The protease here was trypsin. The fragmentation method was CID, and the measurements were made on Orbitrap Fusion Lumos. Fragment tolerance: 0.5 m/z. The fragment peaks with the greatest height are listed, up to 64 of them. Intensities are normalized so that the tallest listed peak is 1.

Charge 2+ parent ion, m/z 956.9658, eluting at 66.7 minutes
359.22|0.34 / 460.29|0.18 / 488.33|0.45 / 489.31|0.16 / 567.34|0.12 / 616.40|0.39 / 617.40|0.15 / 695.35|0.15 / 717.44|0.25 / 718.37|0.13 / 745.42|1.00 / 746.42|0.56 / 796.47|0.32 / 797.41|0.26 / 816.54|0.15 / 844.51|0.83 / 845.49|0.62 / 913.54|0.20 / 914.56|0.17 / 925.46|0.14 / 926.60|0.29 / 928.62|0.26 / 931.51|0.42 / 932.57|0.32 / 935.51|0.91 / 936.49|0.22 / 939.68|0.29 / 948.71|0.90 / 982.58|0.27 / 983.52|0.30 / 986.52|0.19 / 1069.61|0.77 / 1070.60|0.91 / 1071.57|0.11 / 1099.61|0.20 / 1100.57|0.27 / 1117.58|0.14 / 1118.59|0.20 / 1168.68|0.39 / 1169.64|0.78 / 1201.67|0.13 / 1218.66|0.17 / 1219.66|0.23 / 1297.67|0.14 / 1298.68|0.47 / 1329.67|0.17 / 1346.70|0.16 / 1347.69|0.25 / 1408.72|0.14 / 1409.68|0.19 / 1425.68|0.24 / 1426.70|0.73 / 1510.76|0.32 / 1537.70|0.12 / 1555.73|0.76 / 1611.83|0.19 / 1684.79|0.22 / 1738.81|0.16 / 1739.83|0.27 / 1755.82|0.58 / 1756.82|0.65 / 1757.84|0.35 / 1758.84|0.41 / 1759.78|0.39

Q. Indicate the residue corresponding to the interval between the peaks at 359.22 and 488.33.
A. The match is glutamate (E): gap 129.11, residue mass 129.04.

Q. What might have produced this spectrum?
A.
1. [TMT6plex]-EEQEVSWTQYTQR (99%)

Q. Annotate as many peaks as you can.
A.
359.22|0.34 b(1) / 460.29|0.18 a(2) / 488.33|0.45 b(2) / 489.31|0.16 b(2)+i / 567.34|0.12 y(4) / 616.40|0.39 b(3) / 617.40|0.15 b(3)+i / 695.35|0.15 y(5) / 717.44|0.25 a(4) / 718.37|0.13 ? / 745.42|1.00 b(4) / 746.42|0.56 b(4)+i / 796.47|0.32 y(6) / 797.41|0.26 ? / 816.54|0.15 a(5) / 844.51|0.83 b(5) / 845.49|0.62 ? / 913.54|0.20 b(6)-H2O / 914.56|0.17 ? / 925.46|0.14 ? / 926.60|0.29 ? / 928.62|0.26 ? / 931.51|0.42 b(6) / 932.57|0.32 b(6)+i / 935.51|0.91 ? / 936.49|0.22 ? / 939.68|0.29 ? / 948.71|0.90 ? / 982.58|0.27 y(7) / 983.52|0.30 ? / 986.52|0.19 ? / 1069.61|0.77 y(8) / 1070.60|0.91 ? / 1071.57|0.11 ? / 1099.61|0.20 b(7)-H2O / 1100.57|0.27 b(7)-NH3 / 1117.58|0.14 b(7) / 1118.59|0.20 ? / 1168.68|0.39 y(9) / 1169.64|0.78 ? / 1201.67|0.13 b(8)-NH3 / 1218.66|0.17 b(8) / 1219.66|0.23 ? / 1297.67|0.14 y(10) / 1298.68|0.47 ? / 1329.67|0.17 b(9)-NH3 / 1346.70|0.16 b(9) / 1347.69|0.25 ? / 1408.72|0.14 y(11)-NH3 / 1409.68|0.19 ? / 1425.68|0.24 y(11) / 1426.70|0.73 ? / 1510.76|0.32 ? / 1537.70|0.12 y(12)-NH3 / 1555.73|0.76 ? / 1611.83|0.19 ? / 1684.79|0.22 ? / 1738.81|0.16 b(12) / 1739.83|0.27 ? / 1755.82|0.58 ? / 1756.82|0.65 ? / 1757.84|0.35 ? / 1758.84|0.41 ? / 1759.78|0.39 ?

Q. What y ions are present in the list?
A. y4, y5, y6, y7, y8, y9, y10 and y11.

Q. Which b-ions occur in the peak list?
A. b1, b2, b3, b4, b5, b6, b7, b8, b9 and b12.

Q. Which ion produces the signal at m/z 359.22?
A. The peak at m/z 359.22 is b(1): the first residue (E), charge 1+.